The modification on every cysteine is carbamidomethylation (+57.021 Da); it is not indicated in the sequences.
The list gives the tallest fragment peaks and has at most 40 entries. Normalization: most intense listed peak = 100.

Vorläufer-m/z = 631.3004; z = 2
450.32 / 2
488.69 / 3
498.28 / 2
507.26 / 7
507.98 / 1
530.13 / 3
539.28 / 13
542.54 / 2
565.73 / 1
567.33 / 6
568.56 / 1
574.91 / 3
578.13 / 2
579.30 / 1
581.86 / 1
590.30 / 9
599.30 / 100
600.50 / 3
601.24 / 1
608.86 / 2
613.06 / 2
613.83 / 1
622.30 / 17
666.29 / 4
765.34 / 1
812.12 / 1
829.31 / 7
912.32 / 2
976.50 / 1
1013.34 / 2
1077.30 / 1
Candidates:
1. LATM(ox)YSEM(ox)KR (confidence 0.99)
Modifications: oxidation on M4 and oxidation on M8
Elemental formula: C52H88N14O18S2
Precursor error: +1.6 ppm
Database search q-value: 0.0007
Protein match: Adenylosuccinate lyase (C8U37_11340, A0A2T5IIG7)
Residues: 154-163
Protein's organism: Trichococcus patagoniensis
Neutral mass: 1260.586 Da
Order taken from the database: S6-R10
Assignments: y5 (666.29), y6 (829.31), y7 2+ (488.69), y8 2+ (539.28), y9 2+ (574.91), y8-H2O 2+ (530.13), parent-H2O 2+ (622.30)

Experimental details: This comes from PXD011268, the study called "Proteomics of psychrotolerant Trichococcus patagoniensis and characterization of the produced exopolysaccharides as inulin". Taxon: Trichococcus patagoniensis. Cells lysed by French press; 40 µg protein run briefly on SDS gel, Coomassie stained, reduced and carbamidomethylated, cut into 4 slices, in-gel trypsin digestion; nanoLC–LTQ-Orbitrap XL MS/MS. Experimental condition: strain: DSM 18806T; material: cells; treatment: growth at 30 °C; extract: French press lysate, in-gel tryptic digest; fraction: gel slice b. The proteins were cleaved with trypsin. Fragmented by CID. Fragment masses are of low resolution, good to about 0.5 m/z.